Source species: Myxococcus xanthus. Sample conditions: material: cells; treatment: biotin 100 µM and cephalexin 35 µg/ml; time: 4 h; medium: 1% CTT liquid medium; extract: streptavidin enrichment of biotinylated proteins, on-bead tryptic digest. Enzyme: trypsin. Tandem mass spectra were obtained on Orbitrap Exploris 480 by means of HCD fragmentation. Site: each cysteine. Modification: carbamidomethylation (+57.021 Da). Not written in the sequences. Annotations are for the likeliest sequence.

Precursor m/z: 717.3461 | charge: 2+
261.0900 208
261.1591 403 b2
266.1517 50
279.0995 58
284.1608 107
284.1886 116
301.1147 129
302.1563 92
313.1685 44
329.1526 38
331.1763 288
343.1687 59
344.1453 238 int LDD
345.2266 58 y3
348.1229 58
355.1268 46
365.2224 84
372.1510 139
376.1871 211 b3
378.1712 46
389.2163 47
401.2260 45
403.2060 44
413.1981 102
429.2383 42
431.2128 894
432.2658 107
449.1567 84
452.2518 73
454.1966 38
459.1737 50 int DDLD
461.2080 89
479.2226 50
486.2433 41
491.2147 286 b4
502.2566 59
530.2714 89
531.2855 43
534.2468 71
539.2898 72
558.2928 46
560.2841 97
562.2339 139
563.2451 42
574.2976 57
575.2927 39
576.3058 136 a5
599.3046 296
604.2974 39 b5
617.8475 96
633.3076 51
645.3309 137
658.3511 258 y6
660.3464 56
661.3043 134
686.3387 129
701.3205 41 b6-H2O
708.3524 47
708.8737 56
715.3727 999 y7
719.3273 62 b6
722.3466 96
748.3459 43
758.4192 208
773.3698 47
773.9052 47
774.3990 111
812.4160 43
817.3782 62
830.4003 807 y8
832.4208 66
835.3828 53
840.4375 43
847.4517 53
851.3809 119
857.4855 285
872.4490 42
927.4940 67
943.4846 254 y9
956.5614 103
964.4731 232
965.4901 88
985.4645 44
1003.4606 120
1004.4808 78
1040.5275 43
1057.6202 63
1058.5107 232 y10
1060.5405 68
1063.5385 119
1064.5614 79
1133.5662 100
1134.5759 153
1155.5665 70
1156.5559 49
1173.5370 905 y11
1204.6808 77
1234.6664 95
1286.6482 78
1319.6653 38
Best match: FLDDLDGPESIGR, high
Modifications: none | Elemental formula: C62H96N16O23 | Monoisotopic mass: 1432.6834 Da | Precursor error: -4.0 ppm | Backbone bonds with an ion: 7 of 12 | Measured neutral mass: 1432.678 Da
Probably co-isolated: TEFTVVLANAGANK [z=2] - y4 389.2163, y6 574.2976, y7 645.3309, y8 758.4192, y9 857.4855